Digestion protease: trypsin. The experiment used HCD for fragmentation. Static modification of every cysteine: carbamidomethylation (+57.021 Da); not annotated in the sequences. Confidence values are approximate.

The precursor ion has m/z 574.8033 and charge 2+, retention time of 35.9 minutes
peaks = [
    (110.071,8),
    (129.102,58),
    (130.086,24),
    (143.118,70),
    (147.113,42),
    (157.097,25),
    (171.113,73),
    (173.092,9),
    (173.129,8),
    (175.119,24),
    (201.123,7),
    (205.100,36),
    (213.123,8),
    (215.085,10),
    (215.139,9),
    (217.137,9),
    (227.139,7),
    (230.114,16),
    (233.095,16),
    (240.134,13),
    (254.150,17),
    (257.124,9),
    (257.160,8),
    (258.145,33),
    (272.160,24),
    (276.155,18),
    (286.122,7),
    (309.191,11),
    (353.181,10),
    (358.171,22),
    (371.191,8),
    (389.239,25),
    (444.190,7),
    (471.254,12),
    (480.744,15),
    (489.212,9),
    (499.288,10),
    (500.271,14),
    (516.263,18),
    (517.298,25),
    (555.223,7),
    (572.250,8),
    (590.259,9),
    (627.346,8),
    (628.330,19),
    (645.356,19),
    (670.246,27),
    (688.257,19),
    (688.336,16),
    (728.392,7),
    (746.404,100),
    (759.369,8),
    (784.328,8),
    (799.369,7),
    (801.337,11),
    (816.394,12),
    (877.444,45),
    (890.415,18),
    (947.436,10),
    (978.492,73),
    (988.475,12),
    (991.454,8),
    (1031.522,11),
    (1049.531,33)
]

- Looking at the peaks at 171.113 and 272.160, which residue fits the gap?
  Peak-to-peak difference 101.047; matches threonine (T), residue mass 101.048.

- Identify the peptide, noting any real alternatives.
  VATMTQQLEK
Conf.: 99%

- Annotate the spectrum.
  129.10 y1-H2O
130.09 y1-NH3
143.12 a2
147.11 y1
171.11 b2
173.09 AT internal
205.10 TM-CO internal
215.09 TM-H2O internal
230.11 TQ internal
233.10 TM internal
254.15 b3-H2O
257.12 QQ internal
258.15 y2-H2O
272.16 b3
276.16 y2
353.18 QLE-H2O internal
358.17 TQQ internal
371.19 QLE internal
389.24 y3
471.25 TQQL internal
480.74 y8-H2O++
489.21 MTQQ internal
499.29 y4-H2O
500.27 y4-NH3
516.26 y9-H2O++
517.30 y4
627.35 y5-H2O
628.33 y5-NH3
645.36 y5
728.39 y6-H2O
746.40 y6
877.44 y7
978.49 y8
1031.52 y9-H2O
1049.53 y9

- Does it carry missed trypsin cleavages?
  Missed cleavages: none.

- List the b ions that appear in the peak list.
  b2 and b3.

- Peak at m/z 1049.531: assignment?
  m/z 1049.531, ion y9, the last 9 residues (ATMTQQLEK), charge 1+.

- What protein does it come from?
  Structural maintenance of chromosomes protein 1B (SMC1B, Q8NDV3), residues 386 to 395.